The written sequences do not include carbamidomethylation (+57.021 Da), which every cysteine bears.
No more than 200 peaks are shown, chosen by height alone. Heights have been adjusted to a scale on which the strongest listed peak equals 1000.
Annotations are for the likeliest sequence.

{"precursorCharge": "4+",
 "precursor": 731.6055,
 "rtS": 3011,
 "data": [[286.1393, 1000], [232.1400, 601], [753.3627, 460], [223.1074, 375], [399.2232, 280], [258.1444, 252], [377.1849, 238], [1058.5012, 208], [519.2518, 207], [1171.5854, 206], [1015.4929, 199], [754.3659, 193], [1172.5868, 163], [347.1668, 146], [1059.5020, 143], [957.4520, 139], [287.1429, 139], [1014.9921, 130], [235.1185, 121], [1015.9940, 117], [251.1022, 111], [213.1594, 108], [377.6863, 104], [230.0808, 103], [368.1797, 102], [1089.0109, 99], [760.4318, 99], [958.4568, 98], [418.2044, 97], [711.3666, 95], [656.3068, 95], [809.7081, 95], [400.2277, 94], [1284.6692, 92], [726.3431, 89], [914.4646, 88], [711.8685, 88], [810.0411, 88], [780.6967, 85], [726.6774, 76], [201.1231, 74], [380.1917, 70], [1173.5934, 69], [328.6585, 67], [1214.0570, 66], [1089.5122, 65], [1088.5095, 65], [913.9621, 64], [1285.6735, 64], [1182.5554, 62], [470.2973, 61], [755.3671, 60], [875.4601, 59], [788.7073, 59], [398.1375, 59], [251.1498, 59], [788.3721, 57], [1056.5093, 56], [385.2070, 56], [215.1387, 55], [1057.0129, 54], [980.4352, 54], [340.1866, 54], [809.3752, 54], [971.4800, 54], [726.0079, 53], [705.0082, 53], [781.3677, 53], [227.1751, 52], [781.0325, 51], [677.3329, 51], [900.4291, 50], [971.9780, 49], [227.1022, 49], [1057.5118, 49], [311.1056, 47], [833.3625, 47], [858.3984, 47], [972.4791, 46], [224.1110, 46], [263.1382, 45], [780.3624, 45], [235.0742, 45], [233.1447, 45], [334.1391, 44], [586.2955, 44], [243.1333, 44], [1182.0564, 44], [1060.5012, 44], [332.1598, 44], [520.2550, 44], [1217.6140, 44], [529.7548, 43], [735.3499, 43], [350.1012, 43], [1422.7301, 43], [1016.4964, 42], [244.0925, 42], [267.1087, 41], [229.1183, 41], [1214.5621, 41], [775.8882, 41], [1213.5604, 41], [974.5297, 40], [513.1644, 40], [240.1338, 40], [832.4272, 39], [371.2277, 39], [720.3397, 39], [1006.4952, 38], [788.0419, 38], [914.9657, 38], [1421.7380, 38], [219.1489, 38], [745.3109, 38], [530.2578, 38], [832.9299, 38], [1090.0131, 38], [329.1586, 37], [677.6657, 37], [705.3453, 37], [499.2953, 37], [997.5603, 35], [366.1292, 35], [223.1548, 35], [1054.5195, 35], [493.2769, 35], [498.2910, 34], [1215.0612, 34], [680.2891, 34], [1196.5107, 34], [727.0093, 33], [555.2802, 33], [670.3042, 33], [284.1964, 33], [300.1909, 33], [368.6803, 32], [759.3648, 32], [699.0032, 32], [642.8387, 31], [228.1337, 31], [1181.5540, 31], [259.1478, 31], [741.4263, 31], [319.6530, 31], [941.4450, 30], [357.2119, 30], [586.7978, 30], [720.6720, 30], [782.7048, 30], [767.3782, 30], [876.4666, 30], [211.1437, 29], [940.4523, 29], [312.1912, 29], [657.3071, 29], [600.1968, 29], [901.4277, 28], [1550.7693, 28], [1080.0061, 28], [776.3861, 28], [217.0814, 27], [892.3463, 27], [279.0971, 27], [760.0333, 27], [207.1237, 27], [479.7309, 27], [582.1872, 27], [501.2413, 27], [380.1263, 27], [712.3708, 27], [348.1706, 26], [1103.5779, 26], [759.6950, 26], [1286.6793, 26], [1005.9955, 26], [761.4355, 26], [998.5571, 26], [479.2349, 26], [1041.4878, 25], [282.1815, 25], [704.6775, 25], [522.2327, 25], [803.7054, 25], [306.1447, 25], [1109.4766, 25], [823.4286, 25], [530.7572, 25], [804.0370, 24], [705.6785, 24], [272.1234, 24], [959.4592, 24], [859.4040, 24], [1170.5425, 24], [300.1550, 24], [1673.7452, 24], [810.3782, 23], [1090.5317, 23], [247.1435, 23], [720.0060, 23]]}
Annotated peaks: 232.1400 is y2 +GR | 347.1668 is y3 +N[Deamidated] | 418.2044 is y4 +A | 519.2518 is y5 +T | 656.3068 is y6 +H | 328.6585 is y6^2 | 753.3627 is y7 +P | 377.1849 is y7^2 | 900.4291 is y8 +F | 957.4520 is y9 +G | 479.2349 is y9^2 | 1058.5012 is y10 +T | 529.7548 is y10^2 | 1171.5854 is y11 +L | 586.2955 is y11^2 | 1284.6692 is y12 +L | 642.8387 is y12^2 | 1421.7380 is y13 +H | 711.3666 is y13^2 | 1550.7693 is y14 +E | 775.8882 is y14^2 | 832.4272 is y15^2 +L | 913.9621 is y16^2 +Y | 971.4800 is y17^2 +D | 1014.9921 is y18^2 +S | 1088.5095 is y19^2 +M[Oxidation] | 726.0079 is y19^3 | 780.3624 is y20^3 +Y | 1213.5604 is y21^2 +S | 809.3752 is y21^3 | 286.1393 is b3 +DGI | 399.2232 is b4 +L | 498.2910 is b5 +V | 329.1586 is y3-H2O | 501.2413 is y5-H2O | 319.6530 is y6-H2O^2 | 735.3499 is y7-H2O | 368.1797 is y7-H2O^2 | 767.3782 is y14-NH3^2 | 823.4286 is y15-H2O^2 | 1056.5093 is y19-CH4SO^2 | 1181.5540 is y21-CH4SO^2 | 258.1444 is a3 | 371.2277 is a4 | 470.2973 is a5 | 207.1237 is internal-PH-CO | 213.1594 is internal-LV | 215.1387 is internal-LT | 223.1074 is internal-SY-CO | 223.1548 is internal-HL-CO | 227.1751 is internal-IL | 235.0742 is internal-M[Oxidation]S | 235.1185 is internal-PH | 243.1333 is internal-LE | 244.0925 is internal-AN[Deamidated]G | 251.1022 is internal-SY | 251.1498 is internal-HL | 267.1087 is internal-EH | 279.0971 is internal-DY | 282.1815 is internal-LVS-H2O | 284.1964 is internal-GIL | 300.1909 is internal-LVS | 306.1447 is internal-TGF | 311.1056 is internal-YM[Oxidation] | 350.1012 is internal-M[Oxidation]SD | 366.1292 is internal-SDY | 380.1263 is internal-SYM[Oxidation]-H2O | 380.1917 is internal-LEH | 398.1375 is internal-SYM[Oxidation] | 493.2769 is internal-LEHL | 513.1644 is internal-YM[Oxidation]SD | 522.2327 is internal-PHTAN[Deamidated] | 224.1110 is internal-SY-CO M+1 | 233.1447 is y2 M+1 | 259.1478 is a3 M+1 | 287.1429 is b3 M+1 | 348.1706 is y3 M+1 | 368.6803 is y7-H2O^2 M+1 | 377.6863 is y7^2 M+1 | 400.2277 is b4 M+1 | 520.2550 is y5 M+1 | 530.2578 is y10^2 M+1 | 530.7572 is y10^2 M+2 | 586.7978 is y11^2 M+1 | 657.3071 is y6 M+1 | 711.8685 is y13^2 M+1 | 712.3708 is y13^2 M+2 | 726.3431 is y19^3 M+1 | 726.6774 is y19^3 M+2 | 727.0093 is y19^3 M+3 | 754.3659 is y7 M+1 | 755.3671 is y7 M+2 | 776.3861 is y14^2 M+1 | 780.6967 is y20^3 M+1 | 781.0325 is y20^3 M+2 | 781.3677 is y20^3 M+3 | 809.7081 is y21^3 M+1 | 810.0411 is y21^3 M+2 | 810.3782 is y21^3 M+3 | 832.9299 is y15^2 M+1 | 901.4277 is y8 M+1 | 914.4646 is y16^2 M+1 | 914.9657 is y16^2 M+2 | 958.4568 is y9 M+1 | 959.4592 is y9 M+2 | 971.9780 is y17^2 M+1 | 972.4791 is y17^2 M+2 | 1015.4929 is y18^2 M+1 | 1015.9940 is y18^2 M+2 | 1016.4964 is y18^2 M+3 | 1057.0129 is y19-CH4SO^2 M+1 | 1057.5118 is y19-CH4SO^2 M+2 | 1059.5020 is y10 M+1 | 1060.5012 is y10 M+2 | 1089.0109 is y19^2 M+1 | 1089.5122 is y19^2 M+2 | 1090.0131 is y19^2 M+3 | 1172.5868 is y11 M+1 | 1173.5934 is y11 M+2 | 1182.0564 is y21-CH4SO^2 M+1 | 1182.5554 is y21-CH4SO^2 M+2 | 1214.0570 is y21^2 M+1 | 1214.5621 is y21^2 M+2 | 1215.0612 is y21^2 M+3 | 1285.6735 is y12 M+1 | 1286.6793 is y12 M+2 | 1422.7301 is y13 M+1
Proposed peptide: DGILVSYM[Oxidation]SDYLEHLLTGFPHTAN[Deamidated]GR - almost certain, 99%
Modified residues: oxidation on M8 and deamidation on N24 | Calculated mass: 2922.3858 Da | Intensity explained: 80% | Bonds covered: 22 of 25 | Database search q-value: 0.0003 | Protein match: TldD protein (tldD, B5Y9Y2) | Location: 307-332 | Protein's organism: Coprothermobacter proteolyticus | Precursor neutral mass: 2922.393 Da

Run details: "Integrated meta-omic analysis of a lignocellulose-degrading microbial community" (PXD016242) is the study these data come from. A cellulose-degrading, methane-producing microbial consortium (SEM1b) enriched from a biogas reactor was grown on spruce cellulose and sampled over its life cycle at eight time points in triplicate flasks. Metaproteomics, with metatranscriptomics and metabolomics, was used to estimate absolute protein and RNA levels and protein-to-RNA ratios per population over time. Proteins were digested with trypsin. Measured on Q Exactive (HCD).